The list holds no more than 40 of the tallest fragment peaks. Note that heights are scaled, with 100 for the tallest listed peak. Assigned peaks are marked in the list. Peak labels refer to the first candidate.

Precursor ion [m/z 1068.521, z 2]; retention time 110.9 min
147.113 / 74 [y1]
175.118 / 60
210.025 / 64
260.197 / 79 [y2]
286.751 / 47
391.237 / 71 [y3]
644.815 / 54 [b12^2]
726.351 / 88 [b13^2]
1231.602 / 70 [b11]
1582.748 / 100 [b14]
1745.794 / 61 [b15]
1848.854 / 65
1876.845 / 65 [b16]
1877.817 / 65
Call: TGNQFERPTTVGYMYMLK, probability 90%
Mods: none | Calculated monoisotopic mass: 2135.0180 Da | Intensity explained: 69% | Neutral mass: 2135.027 Da

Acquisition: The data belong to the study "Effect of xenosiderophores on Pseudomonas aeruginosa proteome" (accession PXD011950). This sample is of Pseudomonas aeruginosa PAO1 origin. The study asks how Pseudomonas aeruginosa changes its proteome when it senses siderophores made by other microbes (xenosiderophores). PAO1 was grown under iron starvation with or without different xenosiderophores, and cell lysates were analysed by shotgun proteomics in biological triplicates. Experimental condition: strain: PAO1; material: cell lysate; medium: iron-starvation medium. The sample was digested using trypsin. Which instrument? Q Exactive.